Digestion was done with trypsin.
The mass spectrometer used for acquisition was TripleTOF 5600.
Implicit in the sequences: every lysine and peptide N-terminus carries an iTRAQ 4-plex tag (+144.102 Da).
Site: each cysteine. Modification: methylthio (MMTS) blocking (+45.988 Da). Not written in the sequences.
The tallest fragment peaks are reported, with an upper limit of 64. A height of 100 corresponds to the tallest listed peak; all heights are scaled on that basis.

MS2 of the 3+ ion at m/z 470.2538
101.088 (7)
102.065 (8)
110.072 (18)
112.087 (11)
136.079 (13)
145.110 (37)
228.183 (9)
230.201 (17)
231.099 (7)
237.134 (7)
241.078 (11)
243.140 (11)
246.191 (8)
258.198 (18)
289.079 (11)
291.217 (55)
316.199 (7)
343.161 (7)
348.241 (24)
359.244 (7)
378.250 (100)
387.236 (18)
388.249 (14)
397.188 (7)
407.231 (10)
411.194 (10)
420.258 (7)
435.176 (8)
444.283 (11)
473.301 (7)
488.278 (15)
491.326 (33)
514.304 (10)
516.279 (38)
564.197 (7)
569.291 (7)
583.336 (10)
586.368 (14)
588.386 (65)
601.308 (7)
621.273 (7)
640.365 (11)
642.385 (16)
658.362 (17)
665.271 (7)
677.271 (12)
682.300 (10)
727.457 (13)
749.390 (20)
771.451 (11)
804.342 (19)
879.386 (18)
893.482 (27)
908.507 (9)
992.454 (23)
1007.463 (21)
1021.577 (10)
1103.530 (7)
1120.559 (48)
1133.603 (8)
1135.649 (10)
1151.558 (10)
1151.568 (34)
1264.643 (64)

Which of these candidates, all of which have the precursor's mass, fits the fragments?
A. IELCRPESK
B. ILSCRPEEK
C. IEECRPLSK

The answer is C.

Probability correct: 99%
Marked peaks:
378.25 y2
588.39 y4
291.22 y1
516.28 b3
145.11 tag ion
1151.57 y8
491.33 y3
893.48 y6
804.34 b5-17
258.20 b1
387.24 b2
230.20 a1
488.28 a3
727.46 y5-17
112.09 imm R-17
411.19 b5(2+)
665.27 b4
359.24 a2